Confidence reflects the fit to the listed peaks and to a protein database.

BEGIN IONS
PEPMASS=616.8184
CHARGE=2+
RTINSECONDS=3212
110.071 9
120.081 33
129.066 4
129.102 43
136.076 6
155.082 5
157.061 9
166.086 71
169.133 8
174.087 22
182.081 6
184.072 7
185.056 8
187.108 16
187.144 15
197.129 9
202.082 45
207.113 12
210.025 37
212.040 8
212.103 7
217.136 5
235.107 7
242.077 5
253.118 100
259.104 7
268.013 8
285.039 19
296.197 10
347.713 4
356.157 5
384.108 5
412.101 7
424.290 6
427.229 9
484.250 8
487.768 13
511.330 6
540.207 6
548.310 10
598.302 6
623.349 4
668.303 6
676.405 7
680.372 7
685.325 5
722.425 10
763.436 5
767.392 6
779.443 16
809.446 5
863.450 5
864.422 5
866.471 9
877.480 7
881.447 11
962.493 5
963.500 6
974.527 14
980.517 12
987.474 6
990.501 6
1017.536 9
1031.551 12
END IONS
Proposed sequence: NSGPNSKPVVSF (prob. 0.99)
Modifications: none
Chemical formula: C54H85N15O18
Calculated monoisotopic mass: 1231.6197 Da
Precursor mass error: +2.1 ppm
Source protein: Succinate--CoA ligase [ADP/GDP-forming] subunit alpha, mitochondrial (SUCLG1, P53597)
Precursor neutral mass: 1231.622 Da
Termini: one end was not made by the enzyme
Ion assignments: F immonium at 120.08; int(GP) at 155.08; y1 at 166.09; int(PV-CO) at 169.13; a2 at 174.09; b2-H2O at 184.07; b2-NH3 at 185.06; int(VS) at 187.11; int(PV) at 197.13; b2 at 202.08; int(PN) at 212.10; y2-H2O at 235.11; b3-NH3 at 242.08; y2 at 253.12; b3 at 259.10; int(PVV) at 296.20; b4 at 356.16; int(KPVV) at 424.29; int(PNSK) at 427.23; y9 2+ at 487.77; b6-NH3 at 540.21; y5 at 548.31; int(PNSKPV) at 623.35; b7-NH3 at 668.30; y6 at 676.41; b7 at 685.33; y7 at 763.44; b9-NH3 at 864.42; y8 at 877.48; b9 at 881.45; y9 at 974.53; b10 at 980.52; y10 at 1031.55

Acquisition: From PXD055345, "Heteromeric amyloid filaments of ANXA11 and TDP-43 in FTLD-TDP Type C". Origin (species): Homo sapiens. The protease here was chymotrypsin. Fragmentation: HCD; instrument: Q Exactive Plus.